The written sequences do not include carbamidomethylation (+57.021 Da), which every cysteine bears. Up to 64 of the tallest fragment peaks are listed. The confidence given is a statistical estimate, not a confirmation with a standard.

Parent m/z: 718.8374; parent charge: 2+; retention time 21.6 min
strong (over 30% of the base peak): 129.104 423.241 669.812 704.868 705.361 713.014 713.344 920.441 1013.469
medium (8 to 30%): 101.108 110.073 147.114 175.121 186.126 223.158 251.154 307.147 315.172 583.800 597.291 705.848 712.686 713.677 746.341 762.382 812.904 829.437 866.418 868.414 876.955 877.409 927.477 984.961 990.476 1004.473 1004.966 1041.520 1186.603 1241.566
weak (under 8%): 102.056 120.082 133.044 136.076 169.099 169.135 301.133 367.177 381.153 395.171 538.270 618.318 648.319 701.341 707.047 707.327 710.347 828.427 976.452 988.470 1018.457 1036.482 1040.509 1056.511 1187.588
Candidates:
1) DQHEGSYLSICK 75%
Neutral mass: 1435.660 Da
Fragment annotation:
* 101.108 = Imm-K
* 102.056 = Imm-E
* 110.073 = Imm-H
* 129.104 = y1-18
* 133.044 = Imm-C(cam)
* 136.076 = Imm-Y
* 147.114 = y1
* 307.147 = y2
* 381.153 = b3
* 597.291 = y10^2
* 927.477 = y8
* 1056.511 = y9

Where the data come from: Biological source: Homo sapiens. Urea lysis, FASP trypsin digestion; nanoLC (EASY nLC 1200, 30 cm C18, 150 min gradient) on Q Exactive HF-X, data-dependent acquisition, HCD top 60. Experimental condition: strain: HK-2; material: cells. Digestion enzyme: trypsin. Method used for fragmentation: HCD.